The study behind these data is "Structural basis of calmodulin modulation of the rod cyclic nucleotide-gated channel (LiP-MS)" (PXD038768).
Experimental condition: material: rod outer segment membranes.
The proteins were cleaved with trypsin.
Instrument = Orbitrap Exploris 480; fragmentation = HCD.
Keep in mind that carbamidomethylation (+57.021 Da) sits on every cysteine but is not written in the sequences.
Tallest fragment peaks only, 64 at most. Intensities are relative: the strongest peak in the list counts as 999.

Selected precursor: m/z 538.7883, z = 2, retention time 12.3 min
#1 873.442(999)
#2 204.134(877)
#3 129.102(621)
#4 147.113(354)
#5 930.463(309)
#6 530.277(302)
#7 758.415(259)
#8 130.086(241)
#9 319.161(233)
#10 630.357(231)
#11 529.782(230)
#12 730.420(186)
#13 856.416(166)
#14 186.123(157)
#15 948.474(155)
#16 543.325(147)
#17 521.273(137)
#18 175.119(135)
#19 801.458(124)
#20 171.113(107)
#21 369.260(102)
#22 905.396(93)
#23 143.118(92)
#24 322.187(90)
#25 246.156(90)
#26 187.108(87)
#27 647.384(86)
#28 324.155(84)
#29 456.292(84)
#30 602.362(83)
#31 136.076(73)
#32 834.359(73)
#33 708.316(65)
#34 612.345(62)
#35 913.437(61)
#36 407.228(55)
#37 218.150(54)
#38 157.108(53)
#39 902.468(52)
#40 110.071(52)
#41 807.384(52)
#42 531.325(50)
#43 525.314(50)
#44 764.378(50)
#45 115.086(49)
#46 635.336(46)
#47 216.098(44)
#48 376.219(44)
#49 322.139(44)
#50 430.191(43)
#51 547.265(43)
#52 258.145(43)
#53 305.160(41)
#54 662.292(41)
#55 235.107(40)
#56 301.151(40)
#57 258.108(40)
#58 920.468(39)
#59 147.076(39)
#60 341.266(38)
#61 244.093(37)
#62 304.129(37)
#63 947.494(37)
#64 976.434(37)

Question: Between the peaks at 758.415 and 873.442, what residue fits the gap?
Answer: The gap is 115.027, which matches aspartate (D), residue mass 115.027.

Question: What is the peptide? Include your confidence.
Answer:
1. RLVSSSQDGK	almost certain

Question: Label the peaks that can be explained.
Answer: y1-18 = 129.10, y1-17 = 130.09, y1 = 147.11, y2-18 = 186.12, y2-17 = 187.11, y2 = 204.13, internal-SQ = 216.10, internal-QD = 244.09, y3-18 = 301.15, y3 = 319.16, a3 = 341.27, b3 = 369.26, y4-17 = 430.19, b4 = 456.29, b5-18 = 525.31, parent-18^2 = 529.78, parent-17^2 = 530.28, b5 = 543.33, a6 = 602.36, b6-18 = 612.35, b6 = 630.36, y7 = 708.32, a7 = 730.42, b7 = 758.42, y8 = 807.38, b8-17 = 856.42, b8 = 873.44, a9 = 902.47, b9-17 = 913.44, y9 = 920.47, b9 = 930.46

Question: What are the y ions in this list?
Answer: y1, y2, y3, y7, y8 and y9.